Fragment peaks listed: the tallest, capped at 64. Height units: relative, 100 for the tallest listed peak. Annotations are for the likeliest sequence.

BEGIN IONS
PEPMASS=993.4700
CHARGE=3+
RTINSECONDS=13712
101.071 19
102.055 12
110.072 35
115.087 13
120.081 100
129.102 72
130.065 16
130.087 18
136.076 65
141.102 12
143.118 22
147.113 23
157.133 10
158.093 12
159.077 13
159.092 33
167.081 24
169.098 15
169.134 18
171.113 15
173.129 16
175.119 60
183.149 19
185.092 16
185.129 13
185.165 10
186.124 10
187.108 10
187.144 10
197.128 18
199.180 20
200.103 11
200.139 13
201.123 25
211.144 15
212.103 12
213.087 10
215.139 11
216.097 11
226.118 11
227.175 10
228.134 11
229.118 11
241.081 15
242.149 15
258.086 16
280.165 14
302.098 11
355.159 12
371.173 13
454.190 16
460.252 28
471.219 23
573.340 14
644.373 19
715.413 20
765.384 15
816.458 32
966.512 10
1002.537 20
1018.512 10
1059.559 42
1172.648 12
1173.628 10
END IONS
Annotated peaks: 175.12 y1 +R, 460.25 y4 +GLD, 573.34 y5 +L, 644.37 y6 +A, 715.41 y7 +A, 816.46 y8 +T, 1002.54 y9 +W, 1059.56 y10 +G, 1172.65 y11 +L, 302.10 b3 +EGD, 158.09 y1-NH3, 454.19 b5-H2O, 102.06 a1, 159.08 a2, 242.15 internal-VAA, 101.07 Q immonium, 136.08 Y immonium, 159.09 W immonium
Ranking:
1. EGDVAAC[Carbamidomethyl]YANPSLAQEELGWTAALGLDR selected as M+1 [0.45]
2. EGDVAAC[Carbamidomethyl]YAN[Deamidated]PSLAQEELGWTAALGLDR [0.25]
3. EGDVAAC[Carbamidomethyl]YANPSLAQ[Deamidated]EELGWTAALGLDR [0.15]
Protein: UDP-glucose 4-epimerase (GALE, Q14376) | Protein positions: 301-328 | Taxon: Homo sapiens

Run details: Sample species: Homo sapiens. Conditions of this sample: strain: HUVEC (primary human umbilical vein endothelial cells); material: endothelial cells; extract: cytoplasmic protein fraction; treatment: untreated control; method: Q Exactive, data-dependent acquisition, label-free. Protein cleavage by trypsin. Spectra were acquired by HCD fragmentation.